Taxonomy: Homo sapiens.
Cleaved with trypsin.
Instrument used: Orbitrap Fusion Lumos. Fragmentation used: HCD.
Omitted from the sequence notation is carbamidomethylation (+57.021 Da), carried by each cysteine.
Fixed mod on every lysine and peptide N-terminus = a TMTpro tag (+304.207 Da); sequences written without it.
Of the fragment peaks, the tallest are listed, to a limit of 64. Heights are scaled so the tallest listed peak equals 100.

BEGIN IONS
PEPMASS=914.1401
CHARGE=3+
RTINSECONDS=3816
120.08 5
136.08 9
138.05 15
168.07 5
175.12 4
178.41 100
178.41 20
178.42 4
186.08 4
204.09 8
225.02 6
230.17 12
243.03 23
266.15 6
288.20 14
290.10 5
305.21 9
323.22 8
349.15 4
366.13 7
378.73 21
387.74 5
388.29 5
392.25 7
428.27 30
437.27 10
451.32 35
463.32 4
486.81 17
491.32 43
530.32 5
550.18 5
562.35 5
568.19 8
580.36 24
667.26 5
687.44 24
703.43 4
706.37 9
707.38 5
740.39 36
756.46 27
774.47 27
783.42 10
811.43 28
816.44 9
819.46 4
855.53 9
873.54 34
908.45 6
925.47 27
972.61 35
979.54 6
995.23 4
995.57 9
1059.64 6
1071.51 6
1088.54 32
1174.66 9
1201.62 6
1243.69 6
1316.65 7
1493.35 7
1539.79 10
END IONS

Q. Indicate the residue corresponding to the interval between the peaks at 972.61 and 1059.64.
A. The match is serine (S): gap 87.03, residue mass 87.03.

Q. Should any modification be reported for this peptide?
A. No, there is none to report.

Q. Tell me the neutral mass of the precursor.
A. Result 2739.398 Da; calc: (m/z − 1.00728) × 3.

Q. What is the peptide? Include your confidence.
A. {"SVPVSVVSDSYDIYNACEK": "99%"}

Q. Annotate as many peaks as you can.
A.
491.32: b2
740.39: y3
972.61: b7
451.32: y1
873.54: b6
1088.54: y6
811.43: y4
756.46: b5-H2O
774.47: b5
925.47: y5
580.36: y2
687.44: b4
1539.79: b12
855.53: b6-H2O
1174.66: b9
305.21: whole tag
136.08: immonium Y
366.13: internal DSY
392.25: b1
1316.65: y8
1071.51: y6-NH3
1243.69: b10-H2O
1201.62: y7
1059.64: b8
562.35: y2-H2O
290.10: internal SDS
349.15: internal YNA
463.32: a2

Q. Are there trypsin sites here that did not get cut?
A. It has none.